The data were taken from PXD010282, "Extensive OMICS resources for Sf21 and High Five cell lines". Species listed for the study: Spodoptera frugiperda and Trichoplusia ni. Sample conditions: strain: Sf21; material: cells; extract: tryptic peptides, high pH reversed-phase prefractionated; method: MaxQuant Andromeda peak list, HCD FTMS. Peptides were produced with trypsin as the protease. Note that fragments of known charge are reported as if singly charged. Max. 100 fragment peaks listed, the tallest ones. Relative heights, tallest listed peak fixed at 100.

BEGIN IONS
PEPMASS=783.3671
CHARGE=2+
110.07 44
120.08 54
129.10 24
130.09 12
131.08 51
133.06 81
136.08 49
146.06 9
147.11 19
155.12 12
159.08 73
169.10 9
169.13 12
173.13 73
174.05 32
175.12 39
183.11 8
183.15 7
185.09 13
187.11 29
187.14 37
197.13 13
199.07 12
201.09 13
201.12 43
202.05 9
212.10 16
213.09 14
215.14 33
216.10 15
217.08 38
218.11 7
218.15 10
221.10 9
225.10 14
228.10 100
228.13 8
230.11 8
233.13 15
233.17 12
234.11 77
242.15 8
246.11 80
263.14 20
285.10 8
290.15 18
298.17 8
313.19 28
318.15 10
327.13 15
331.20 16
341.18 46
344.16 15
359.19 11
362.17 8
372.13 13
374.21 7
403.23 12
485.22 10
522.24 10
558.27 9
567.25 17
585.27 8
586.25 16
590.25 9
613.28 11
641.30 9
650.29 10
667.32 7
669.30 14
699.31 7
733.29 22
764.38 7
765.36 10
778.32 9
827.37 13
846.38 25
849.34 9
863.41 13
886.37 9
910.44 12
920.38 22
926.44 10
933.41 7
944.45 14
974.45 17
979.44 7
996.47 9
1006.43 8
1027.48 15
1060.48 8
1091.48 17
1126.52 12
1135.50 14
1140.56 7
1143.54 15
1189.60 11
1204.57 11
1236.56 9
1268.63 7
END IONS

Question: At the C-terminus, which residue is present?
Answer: Asparagine, N.

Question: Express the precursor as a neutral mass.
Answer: It comes to 1564.720 Da, via (m/z − 1.00728) × 2.

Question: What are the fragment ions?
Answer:
ion	m/z
imm. H	110.07
imm. F	120.08
a2	131.08
y1	133.06
b2	159.08
int(VS-H2O)	169.10
int(SI-CO)	173.13
int(SI-H2O)	183.11
int(VS)	187.11
int(SI)	201.12
int(QT-H2O)	212.10
y2-H2O	216.10
y2-NH3	217.08
a3	218.11
int(SH)	225.10
b3-H2O	228.10
int(QT)	230.11
y2	234.11
int(LQ)	242.15
b3	246.11
int(HM(+15.99))	285.10
a4	331.20
b4-H2O	341.18
y3-H2O	344.16
b4	359.19
y3	362.17
int(SHM(+15.99))	372.13
int(SHM(+15.99)L)	485.22
y7	846.38
b9-H2O	926.44
b9	944.45
y9-CH4SO	996.47
b10-CH4SO	1027.48
y9	1060.48
b10	1091.48
b11-CH4SO	1140.56
y10-CH4SO	1143.54
b11	1204.57
b12-CH4SO	1268.63

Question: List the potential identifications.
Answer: SASIFDVSHM(+15.99)LQTN - confident

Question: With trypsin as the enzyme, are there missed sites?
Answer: Count: 0.

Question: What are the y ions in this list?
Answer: y1, y2, y3, y7 and y9.